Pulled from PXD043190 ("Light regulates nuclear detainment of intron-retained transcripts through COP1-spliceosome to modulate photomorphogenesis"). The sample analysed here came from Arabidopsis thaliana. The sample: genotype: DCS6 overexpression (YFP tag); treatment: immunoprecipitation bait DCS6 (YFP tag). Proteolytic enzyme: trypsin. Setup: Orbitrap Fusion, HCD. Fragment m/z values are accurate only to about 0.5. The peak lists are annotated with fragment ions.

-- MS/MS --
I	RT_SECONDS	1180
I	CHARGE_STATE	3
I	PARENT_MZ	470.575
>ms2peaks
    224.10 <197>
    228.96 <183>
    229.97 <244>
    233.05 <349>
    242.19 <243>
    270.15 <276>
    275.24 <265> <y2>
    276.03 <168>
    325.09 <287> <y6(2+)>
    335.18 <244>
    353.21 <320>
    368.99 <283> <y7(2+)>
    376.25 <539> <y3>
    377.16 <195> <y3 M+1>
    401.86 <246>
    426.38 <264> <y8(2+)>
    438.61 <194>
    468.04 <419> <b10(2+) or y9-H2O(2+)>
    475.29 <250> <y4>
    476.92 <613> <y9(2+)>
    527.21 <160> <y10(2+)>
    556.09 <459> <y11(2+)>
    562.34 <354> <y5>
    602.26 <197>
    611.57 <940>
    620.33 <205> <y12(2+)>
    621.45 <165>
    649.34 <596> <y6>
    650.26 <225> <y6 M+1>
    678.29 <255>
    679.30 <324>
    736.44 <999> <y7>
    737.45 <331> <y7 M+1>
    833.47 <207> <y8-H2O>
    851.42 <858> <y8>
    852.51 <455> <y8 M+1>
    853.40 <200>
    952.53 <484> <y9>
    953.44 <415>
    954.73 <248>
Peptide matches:
- AVEGTTDSSSVTKK, 99%
Chemical formula: C57H100N16O25; Calculated mass: 1408.7046 Da; Backbone bonds with an ion: 11 of 13; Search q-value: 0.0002; Neutral mass: 1408.703 Da